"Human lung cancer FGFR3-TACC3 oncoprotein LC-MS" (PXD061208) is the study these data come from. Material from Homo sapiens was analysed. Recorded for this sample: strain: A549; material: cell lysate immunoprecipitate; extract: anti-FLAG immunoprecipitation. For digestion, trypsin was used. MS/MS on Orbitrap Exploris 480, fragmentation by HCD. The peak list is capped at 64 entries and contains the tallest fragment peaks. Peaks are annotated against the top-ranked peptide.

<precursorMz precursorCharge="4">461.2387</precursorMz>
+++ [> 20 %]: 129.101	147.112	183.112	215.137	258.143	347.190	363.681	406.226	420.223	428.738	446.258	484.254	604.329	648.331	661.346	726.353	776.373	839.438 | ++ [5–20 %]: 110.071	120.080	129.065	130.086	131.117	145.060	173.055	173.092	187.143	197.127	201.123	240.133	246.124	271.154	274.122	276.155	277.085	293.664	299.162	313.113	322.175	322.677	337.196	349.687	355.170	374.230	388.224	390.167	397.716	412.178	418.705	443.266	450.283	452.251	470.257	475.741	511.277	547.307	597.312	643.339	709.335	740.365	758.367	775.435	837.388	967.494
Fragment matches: 147.112 = y1+ +K, 276.155 = y2+ +E, 347.190 = y3+ +A, 446.258 = y4+ +V, 547.307 = y5+ +T, 604.329 = y6+ +G, 661.346 = y7+ +G, 776.373 = y8+ +N[Deamidated], 337.196 = b3+ +KAH, 450.283 = b4+ +L, 597.312 = b5+ +M[Oxidation], 299.162 = b5++, 726.353 = b6+ +E, 363.681 = b6++, 839.438 = b7+ +I, 420.223 = b7++, 967.494 = b8+ +Q, 484.254 = b8++, 648.331 = b12++, 129.101 = y1-H2O+, 130.086 = y1-NH3+, 258.143 = y2-H2O+, 293.664 = y6-H2O++, 643.339 = y7-H2O+, 322.175 = y7-H2O++, 758.367 = y8-H2O+, 183.112 = b2-NH3+, 709.335 = b6-NH3+, 355.170 = b6-NH3++, 475.741 = b8-NH3++, 145.060 = int(N[Deamidated]G-CO), 173.055 = int(N[Deamidated]G), 201.123 = int(TV), 277.085 = int(M[Oxidation]E), 390.167 = int(LM[Oxidation]E), 470.257 = int(EIQV), 110.071 = imm. H
Proposed peptide: KAHLM[Oxidation]EIQVN[Deamidated]GGTVAEK
P(correct): 99%
Mods: oxidation on M5 and deamidation on N10 | Chemical formula: C78H132N22O27S | Calculated monoisotopic mass: 1840.9353 Da | Mass error: -5.2 ppm | Cleavages seen: 14 of 16 | Precursor neutral mass: 1840.926 Da